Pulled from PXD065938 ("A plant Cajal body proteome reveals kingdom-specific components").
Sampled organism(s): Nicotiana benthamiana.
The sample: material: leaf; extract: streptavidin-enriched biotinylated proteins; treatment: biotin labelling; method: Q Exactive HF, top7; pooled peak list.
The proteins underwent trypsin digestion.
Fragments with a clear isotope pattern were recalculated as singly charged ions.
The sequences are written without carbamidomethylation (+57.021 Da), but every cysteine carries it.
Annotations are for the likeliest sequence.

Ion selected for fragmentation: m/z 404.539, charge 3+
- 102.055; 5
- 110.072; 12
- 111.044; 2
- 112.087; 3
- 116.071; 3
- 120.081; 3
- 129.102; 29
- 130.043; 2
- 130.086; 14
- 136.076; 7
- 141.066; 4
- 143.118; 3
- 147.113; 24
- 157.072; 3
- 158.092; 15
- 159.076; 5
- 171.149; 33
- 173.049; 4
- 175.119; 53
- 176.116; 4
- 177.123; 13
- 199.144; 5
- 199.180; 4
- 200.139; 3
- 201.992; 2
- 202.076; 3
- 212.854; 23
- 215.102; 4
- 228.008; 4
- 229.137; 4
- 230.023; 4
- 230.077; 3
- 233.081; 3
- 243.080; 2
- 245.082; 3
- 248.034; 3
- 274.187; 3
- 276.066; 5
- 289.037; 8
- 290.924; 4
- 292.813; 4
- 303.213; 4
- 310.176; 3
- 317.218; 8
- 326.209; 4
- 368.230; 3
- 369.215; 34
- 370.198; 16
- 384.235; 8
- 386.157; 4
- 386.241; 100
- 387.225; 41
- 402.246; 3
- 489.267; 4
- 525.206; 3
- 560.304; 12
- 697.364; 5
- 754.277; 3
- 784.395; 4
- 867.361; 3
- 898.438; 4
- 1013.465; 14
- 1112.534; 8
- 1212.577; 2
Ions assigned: y1+ +K = 147.113 | y3+ +GL = 317.218 | y5+ +GD = 489.267 | y6+ +A = 560.304 | y7+ +H = 697.364 | y8+ +S = 784.395 | y9+ +N = 898.438 | y10+ +D = 1013.465 | y11+ +V = 1112.534 | b2+ +VV = 199.144 | y1-H2O+ = 129.102 | y1-NH3+ = 130.086 | a2+ = 171.149 | int GDG = 230.077 | immonium H = 110.072
Potential peptides:
  VVDNSHAGDGLK: 0.50
  VVDNSHAGDGIK: 0.50